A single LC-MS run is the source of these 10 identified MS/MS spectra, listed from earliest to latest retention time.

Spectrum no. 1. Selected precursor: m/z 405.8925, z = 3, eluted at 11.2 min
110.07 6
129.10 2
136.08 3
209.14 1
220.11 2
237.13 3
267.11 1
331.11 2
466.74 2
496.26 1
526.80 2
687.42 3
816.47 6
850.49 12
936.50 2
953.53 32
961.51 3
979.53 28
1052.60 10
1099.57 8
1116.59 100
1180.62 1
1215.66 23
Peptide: VHEKRVREY
Confidence in the match: 0.90
Peak labels:
110.07 6 imm. H
129.10 2 unknown
136.08 3 imm. Y
209.14 1 a2
220.11 2 unknown
237.13 3 b2
267.11 1 int HE
331.11 2 unknown
466.74 2 unknown
496.26 1 unknown
526.80 2 unknown
687.42 3 unknown
816.47 6 unknown
850.49 12 y6
936.50 2 unknown
953.53 32 unknown
961.51 3 y7-H2O
979.53 28 y7
1052.60 10 unknown
1099.57 8 y8-NH3
1116.59 100 y8
1180.62 1 unknown
1215.66 23 parent

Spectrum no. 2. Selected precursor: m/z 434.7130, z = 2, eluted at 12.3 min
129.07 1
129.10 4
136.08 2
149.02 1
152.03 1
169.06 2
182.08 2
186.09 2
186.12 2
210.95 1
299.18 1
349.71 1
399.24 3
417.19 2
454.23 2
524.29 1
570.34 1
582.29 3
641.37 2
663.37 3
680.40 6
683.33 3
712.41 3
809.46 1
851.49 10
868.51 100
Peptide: GQTGAGKSY
Confidence in the match: 0.90
Peak labels:
129.07 1 unknown
129.10 4 unknown
136.08 2 imm. Y
149.02 1 unknown
152.03 1 unknown
169.06 2 b2-NH3
182.08 2 y1
186.09 2 b2
186.12 2 unknown
210.95 1 unknown
299.18 1 unknown
349.71 1 unknown
399.24 3 unknown
417.19 2 unknown
454.23 2 y4
524.29 1 unknown
570.34 1 unknown
582.29 3 y6
641.37 2 unknown
663.37 3 unknown
680.40 6 unknown
683.33 3 y7
712.41 3 unknown
809.46 1 unknown
851.49 10 unknown
868.51 100 unknown
Probable second peptide in the scan: RAAPGARVA/2 at m/z 434.76, with b3 299.18, b6 524.29, y6 570.34, y7 641.37, b7 680.40, y8 712.41

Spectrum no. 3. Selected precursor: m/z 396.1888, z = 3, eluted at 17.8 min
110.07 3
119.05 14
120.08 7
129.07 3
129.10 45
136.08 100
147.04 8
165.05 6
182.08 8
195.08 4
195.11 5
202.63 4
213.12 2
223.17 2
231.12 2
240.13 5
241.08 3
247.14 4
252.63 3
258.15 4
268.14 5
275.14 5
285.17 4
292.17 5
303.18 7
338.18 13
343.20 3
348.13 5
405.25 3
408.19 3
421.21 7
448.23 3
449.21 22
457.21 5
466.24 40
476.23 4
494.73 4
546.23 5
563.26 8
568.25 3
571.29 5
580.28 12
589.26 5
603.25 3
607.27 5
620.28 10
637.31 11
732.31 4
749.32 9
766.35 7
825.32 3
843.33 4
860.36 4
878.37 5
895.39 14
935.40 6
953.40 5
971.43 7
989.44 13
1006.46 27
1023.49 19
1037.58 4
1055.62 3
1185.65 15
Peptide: YKEEGNQRY
Confidence in the match: 0.99
Peak labels:
110.07 3 unknown
119.05 14 unknown
120.08 7 unknown
129.07 3 unknown
129.10 45 unknown
136.08 100 imm. Y
147.04 8 unknown
165.05 6 unknown
182.08 8 y1
195.08 4 unknown
195.11 5 unknown
202.63 4 unknown
213.12 2 unknown
223.17 2 unknown
231.12 2 unknown
240.13 5 int KE-H2O
241.08 3 unknown
247.14 4 unknown
252.63 3 unknown
258.15 4 int KE
268.14 5 unknown
275.14 5 b2-NH3
285.17 4 int QR
292.17 5 b2
303.18 7 unknown
338.18 13 y2
343.20 3 unknown
348.13 5 unknown
405.25 3 unknown
408.19 3 unknown
421.21 7 b3
448.23 3 y3-H2O
449.21 22 y3-NH3
457.21 5 unknown
466.24 40 y3
476.23 4 unknown
494.73 4 b8-NH3++
546.23 5 unknown
563.26 8 y4-NH3
568.25 3 unknown
571.29 5 unknown
580.28 12 y4
589.26 5 b5-H2O
603.25 3 unknown
607.27 5 b5
620.28 10 y5-NH3
637.31 11 y5
732.31 4 unknown
749.32 9 y6-NH3
766.35 7 y6
825.32 3 unknown
843.33 4 unknown
860.36 4 unknown
878.37 5 y7-NH3
895.39 14 y7
935.40 6 unknown
953.40 5 unknown
971.43 7 unknown
989.44 13 unknown
1006.46 27 y8-NH3
1023.49 19 y8
1037.58 4 unknown
1055.62 3 unknown
1185.65 15 unknown

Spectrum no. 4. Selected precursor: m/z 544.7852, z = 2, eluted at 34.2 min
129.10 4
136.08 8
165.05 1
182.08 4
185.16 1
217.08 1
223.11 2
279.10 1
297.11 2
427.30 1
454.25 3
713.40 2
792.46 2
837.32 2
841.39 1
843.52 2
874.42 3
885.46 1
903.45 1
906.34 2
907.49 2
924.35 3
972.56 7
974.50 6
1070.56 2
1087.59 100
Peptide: GKKITTYDY
Confidence in the match: 0.90
Peak labels:
129.10 4 unknown
136.08 8 imm. Y
165.05 1 unknown
182.08 4 y1
185.16 1 unknown
217.08 1 unknown
223.11 2 unknown
279.10 1 y2-H2O
297.11 2 y2
427.30 1 b4
454.25 3 b8++
713.40 2 unknown
792.46 2 b7
837.32 2 unknown
841.39 1 unknown
843.52 2 unknown
874.42 3 unknown
885.46 1 unknown
903.45 1 y7
906.34 2 unknown
907.49 2 b8
924.35 3 unknown
972.56 7 unknown
974.50 6 unknown
1070.56 2 unknown
1087.59 100 unknown

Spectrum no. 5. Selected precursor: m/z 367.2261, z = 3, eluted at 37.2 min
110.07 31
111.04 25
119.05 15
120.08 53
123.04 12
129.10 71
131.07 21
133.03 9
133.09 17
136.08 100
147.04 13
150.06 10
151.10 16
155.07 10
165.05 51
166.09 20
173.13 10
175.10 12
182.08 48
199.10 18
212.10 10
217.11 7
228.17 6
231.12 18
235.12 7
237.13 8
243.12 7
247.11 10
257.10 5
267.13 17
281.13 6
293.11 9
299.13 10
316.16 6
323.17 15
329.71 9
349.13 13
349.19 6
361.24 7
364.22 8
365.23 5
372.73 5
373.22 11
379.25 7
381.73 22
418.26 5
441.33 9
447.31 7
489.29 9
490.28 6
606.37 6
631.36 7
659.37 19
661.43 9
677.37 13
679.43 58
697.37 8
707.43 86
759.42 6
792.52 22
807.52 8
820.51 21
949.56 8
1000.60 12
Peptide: VKIQKHVTF
Confidence in the match: 0.90
Peak labels:
110.07 31 imm. H
111.04 25 unknown
119.05 15 unknown
120.08 53 imm. F
123.04 12 unknown
129.10 71 unknown
131.07 21 unknown
133.03 9 unknown
133.09 17 unknown
136.08 100 unknown
147.04 13 unknown
150.06 10 unknown
151.10 16 unknown
155.07 10 unknown
165.05 51 unknown
166.09 20 y1
173.13 10 unknown
175.10 12 unknown
182.08 48 unknown
199.10 18 unknown
212.10 10 unknown
217.11 7 unknown
228.17 6 b2
231.12 18 unknown
235.12 7 unknown
237.13 8 unknown
243.12 7 unknown
247.11 10 unknown
257.10 5 unknown
267.13 17 y2
281.13 6 unknown
293.11 9 unknown
299.13 10 unknown
316.16 6 unknown
323.17 15 unknown
329.71 9 unknown
349.13 13 unknown
349.19 6 unknown
361.24 7 unknown
364.22 8 unknown
365.23 5 unknown
372.73 5 unknown
373.22 11 unknown
379.25 7 unknown
381.73 22 unknown
418.26 5 unknown
441.33 9 unknown
447.31 7 unknown
489.29 9 unknown
490.28 6 unknown
606.37 6 unknown
631.36 7 y5
659.37 19 unknown
661.43 9 unknown
677.37 13 unknown
679.43 58 unknown
697.37 8 unknown
707.43 86 unknown
759.42 6 y6
792.52 22 unknown
807.52 8 unknown
820.51 21 unknown
949.56 8 unknown
1000.60 12 y8

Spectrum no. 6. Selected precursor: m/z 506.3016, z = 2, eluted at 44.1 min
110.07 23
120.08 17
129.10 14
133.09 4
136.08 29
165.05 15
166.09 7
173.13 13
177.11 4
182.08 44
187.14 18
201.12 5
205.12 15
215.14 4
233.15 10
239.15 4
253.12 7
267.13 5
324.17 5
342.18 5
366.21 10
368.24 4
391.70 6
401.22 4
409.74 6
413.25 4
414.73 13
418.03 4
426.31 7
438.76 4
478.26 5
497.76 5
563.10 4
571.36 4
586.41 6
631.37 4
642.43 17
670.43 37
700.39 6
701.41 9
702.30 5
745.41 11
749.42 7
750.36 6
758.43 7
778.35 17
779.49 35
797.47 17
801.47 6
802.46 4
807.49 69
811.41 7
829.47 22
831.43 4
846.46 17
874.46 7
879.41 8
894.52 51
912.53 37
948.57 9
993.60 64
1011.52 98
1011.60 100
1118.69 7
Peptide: TLLRSVHSV
Confidence in the match: 0.95
Peak labels:
110.07 23 imm. H
120.08 17 unknown
129.10 14 unknown
133.09 4 unknown
136.08 29 unknown
165.05 15 unknown
166.09 7 unknown
173.13 13 unknown
177.11 4 unknown
182.08 44 unknown
187.14 18 a2
201.12 5 unknown
205.12 15 y2
215.14 4 b2
233.15 10 unknown
239.15 4 unknown
253.12 7 unknown
267.13 5 unknown
324.17 5 y3-H2O
342.18 5 y3
366.21 10 unknown
368.24 4 unknown
391.70 6 unknown
401.22 4 unknown
409.74 6 unknown
413.25 4 unknown
414.73 13 unknown
418.03 4 unknown
426.31 7 unknown
438.76 4 b8-H2O++
478.26 5 unknown
497.76 5 unknown
563.10 4 unknown
571.36 4 b5
586.41 6 unknown
631.37 4 unknown
642.43 17 a6
670.43 37 b6
700.39 6 unknown
701.41 9 unknown
702.30 5 unknown
745.41 11 unknown
749.42 7 unknown
750.36 6 unknown
758.43 7 unknown
778.35 17 unknown
779.49 35 a7
797.47 17 y7
801.47 6 unknown
802.46 4 unknown
807.49 69 b7
811.41 7 unknown
829.47 22 unknown
831.43 4 unknown
846.46 17 unknown
874.46 7 unknown
879.41 8 unknown
894.52 51 b8
912.53 37 unknown
948.57 9 unknown
993.60 64 unknown
1011.52 98 unknown
1011.60 100 parent
1118.69 7 unknown

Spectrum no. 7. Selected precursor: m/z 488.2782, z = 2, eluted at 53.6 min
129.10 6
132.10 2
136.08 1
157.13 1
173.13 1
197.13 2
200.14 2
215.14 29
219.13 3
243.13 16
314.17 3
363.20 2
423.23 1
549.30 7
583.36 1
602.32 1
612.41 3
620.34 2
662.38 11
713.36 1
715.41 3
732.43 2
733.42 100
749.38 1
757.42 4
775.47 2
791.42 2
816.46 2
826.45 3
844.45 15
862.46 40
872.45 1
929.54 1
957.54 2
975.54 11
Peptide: LEALRSSSL
Confidence in the match: 0.99
Peak labels:
129.10 6 unknown
132.10 2 y1
136.08 1 unknown
157.13 1 unknown
173.13 1 unknown
197.13 2 unknown
200.14 2 unknown
215.14 29 a2
219.13 3 y2
243.13 16 b2
314.17 3 b3
363.20 2 unknown
423.23 1 unknown
549.30 7 y5
583.36 1 b5
602.32 1 unknown
612.41 3 unknown
620.34 2 unknown
662.38 11 y6
713.36 1 unknown
715.41 3 y7-H2O
732.43 2 unknown
733.42 100 y7
749.38 1 unknown
757.42 4 b7
775.47 2 unknown
791.42 2 unknown
816.46 2 a8
826.45 3 b8-H2O
844.45 15 b8
862.46 40 y8
872.45 1 unknown
929.54 1 unknown
957.54 2 unknown
975.54 11 parent

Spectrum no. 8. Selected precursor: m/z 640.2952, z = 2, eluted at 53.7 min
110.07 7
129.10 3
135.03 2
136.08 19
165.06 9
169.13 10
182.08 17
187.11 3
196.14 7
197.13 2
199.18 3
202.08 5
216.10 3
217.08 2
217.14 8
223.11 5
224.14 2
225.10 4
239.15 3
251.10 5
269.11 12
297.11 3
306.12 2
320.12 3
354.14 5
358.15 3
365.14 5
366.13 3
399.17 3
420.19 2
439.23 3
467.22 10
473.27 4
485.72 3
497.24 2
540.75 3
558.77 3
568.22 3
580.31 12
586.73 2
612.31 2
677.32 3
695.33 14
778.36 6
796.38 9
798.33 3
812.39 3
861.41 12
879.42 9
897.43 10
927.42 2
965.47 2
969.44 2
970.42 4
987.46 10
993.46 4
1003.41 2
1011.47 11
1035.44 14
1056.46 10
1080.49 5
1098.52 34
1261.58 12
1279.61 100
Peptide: HSEILDTTNSY
Confidence in the match: 0.99
Peak labels:
110.07 7 imm. H
129.10 3 unknown
135.03 2 unknown
136.08 19 imm. Y
165.06 9 unknown
169.13 10 unknown
182.08 17 y1
187.11 3 unknown
196.14 7 unknown
197.13 2 unknown
199.18 3 unknown
202.08 5 int NS
216.10 3 int TN
217.08 2 int SE
217.14 8 unknown
223.11 5 unknown
224.14 2 unknown
225.10 4 b2
239.15 3 unknown
251.10 5 y2-H2O
269.11 12 y2
297.11 3 unknown
306.12 2 unknown
320.12 3 unknown
354.14 5 b3
358.15 3 unknown
365.14 5 y3-H2O
366.13 3 y3-NH3
399.17 3 unknown
420.19 2 unknown
439.23 3 a4
467.22 10 b4
473.27 4 unknown
485.72 3 unknown
497.24 2 b9-H2O++
540.75 3 b10-H2O++
558.77 3 unknown
568.22 3 y5-NH3
580.31 12 b5
586.73 2 unknown
612.31 2 unknown
677.32 3 b6-H2O
695.33 14 b6
778.36 6 b7-H2O
796.38 9 b7
798.33 3 unknown
812.39 3 unknown
861.41 12 unknown
879.42 9 b8-H2O
897.43 10 b8
927.42 2 unknown
965.47 2 unknown
969.44 2 unknown
970.42 4 unknown
987.46 10 unknown
993.46 4 b9-H2O
1003.41 2 unknown
1011.47 11 b9
1035.44 14 unknown
1056.46 10 unknown
1080.49 5 b10-H2O
1098.52 34 b10
1261.58 12 unknown
1279.61 100 unknown

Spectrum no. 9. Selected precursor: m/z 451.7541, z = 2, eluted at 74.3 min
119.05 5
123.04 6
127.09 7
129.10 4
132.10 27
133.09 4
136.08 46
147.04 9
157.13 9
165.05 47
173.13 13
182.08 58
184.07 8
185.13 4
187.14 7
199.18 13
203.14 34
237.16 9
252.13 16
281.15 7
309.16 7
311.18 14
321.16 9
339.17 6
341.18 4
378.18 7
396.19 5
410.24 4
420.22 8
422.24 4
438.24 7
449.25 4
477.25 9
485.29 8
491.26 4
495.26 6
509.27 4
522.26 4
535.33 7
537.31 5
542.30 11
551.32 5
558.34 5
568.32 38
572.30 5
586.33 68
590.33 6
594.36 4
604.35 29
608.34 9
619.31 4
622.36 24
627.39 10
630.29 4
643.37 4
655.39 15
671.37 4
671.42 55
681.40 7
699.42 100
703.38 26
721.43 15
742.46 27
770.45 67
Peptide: ILGPPGSVY
Confidence in the match: 0.95
Peak labels:
119.05 5 unknown
123.04 6 unknown
127.09 7 unknown
129.10 4 unknown
132.10 27 unknown
133.09 4 unknown
136.08 46 imm. Y
147.04 9 unknown
157.13 9 unknown
165.05 47 unknown
173.13 13 unknown
182.08 58 y1
184.07 8 unknown
185.13 4 unknown
187.14 7 unknown
199.18 13 a2
203.14 34 unknown
237.16 9 unknown
252.13 16 int GPP
281.15 7 y2
309.16 7 int GPPG
311.18 14 unknown
321.16 9 unknown
339.17 6 int PPGS
341.18 4 int PGSV
378.18 7 unknown
396.19 5 unknown
410.24 4 unknown
420.22 8 unknown
422.24 4 unknown
438.24 7 int PPGSV
449.25 4 unknown
477.25 9 unknown
485.29 8 unknown
491.26 4 unknown
495.26 6 unknown
509.27 4 unknown
522.26 4 y5
535.33 7 b6
537.31 5 unknown
542.30 11 unknown
551.32 5 unknown
558.34 5 unknown
568.32 38 unknown
572.30 5 unknown
586.33 68 unknown
590.33 6 unknown
594.36 4 a7
604.35 29 b7-H2O
608.34 9 unknown
619.31 4 y6
622.36 24 b7
627.39 10 unknown
630.29 4 unknown
643.37 4 unknown
655.39 15 unknown
671.37 4 unknown
671.42 55 unknown
681.40 7 unknown
699.42 100 unknown
703.38 26 unknown
721.43 15 b8
742.46 27 unknown
770.45 67 unknown

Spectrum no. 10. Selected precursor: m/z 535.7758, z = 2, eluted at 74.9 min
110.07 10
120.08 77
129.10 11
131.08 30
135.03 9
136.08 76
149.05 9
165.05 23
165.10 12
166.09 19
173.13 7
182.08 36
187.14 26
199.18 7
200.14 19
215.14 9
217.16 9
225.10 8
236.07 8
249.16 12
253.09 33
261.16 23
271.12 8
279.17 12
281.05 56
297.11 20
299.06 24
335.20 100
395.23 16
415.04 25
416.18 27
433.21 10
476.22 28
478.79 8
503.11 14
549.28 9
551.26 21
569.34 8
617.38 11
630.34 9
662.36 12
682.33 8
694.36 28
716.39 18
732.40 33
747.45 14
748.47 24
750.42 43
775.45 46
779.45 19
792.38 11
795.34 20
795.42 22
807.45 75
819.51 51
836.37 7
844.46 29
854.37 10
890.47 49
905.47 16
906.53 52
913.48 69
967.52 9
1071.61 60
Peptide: FQIEHHLF
Confidence in the match: 0.90
Peak labels:
110.07 10 imm. H
120.08 77 imm. F
129.10 11 unknown
131.08 30 unknown
135.03 9 unknown
136.08 76 unknown
149.05 9 unknown
165.05 23 unknown
165.10 12 unknown
166.09 19 y1
173.13 7 unknown
182.08 36 unknown
187.14 26 unknown
199.18 7 unknown
200.14 19 unknown
215.14 9 unknown
217.16 9 unknown
225.10 8 unknown
236.07 8 unknown
249.16 12 unknown
253.09 33 unknown
261.16 23 y2-H2O
271.12 8 unknown
279.17 12 y2
281.05 56 unknown
297.11 20 unknown
299.06 24 unknown
335.20 100 unknown
395.23 16 unknown
415.04 25 unknown
416.18 27 unknown
433.21 10 unknown
476.22 28 unknown
478.79 8 unknown
503.11 14 unknown
549.28 9 unknown
551.26 21 unknown
569.34 8 unknown
617.38 11 unknown
630.34 9 unknown
662.36 12 unknown
682.33 8 y5
694.36 28 unknown
716.39 18 unknown
732.40 33 unknown
747.45 14 unknown
748.47 24 unknown
750.42 43 unknown
775.45 46 unknown
779.45 19 unknown
792.38 11 b6
795.34 20 unknown
795.42 22 y6
807.45 75 unknown
819.51 51 unknown
836.37 7 unknown
844.46 29 unknown
854.37 10 unknown
890.47 49 unknown
905.47 16 b7
906.53 52 unknown
913.48 69 unknown
967.52 9 unknown
1071.61 60 unknown
Probable second peptide in the scan: SAYARLIDY/2 at m/z 536.28, with y1 182.08, y2 297.11, b5 549.28, b6 662.36, y6 750.42, b7 775.45, b8 890.47, y7 913.48

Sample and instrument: Species of origin: Homo sapiens. The samples were not digested with a protease. MS used: Orbitrap Ascend.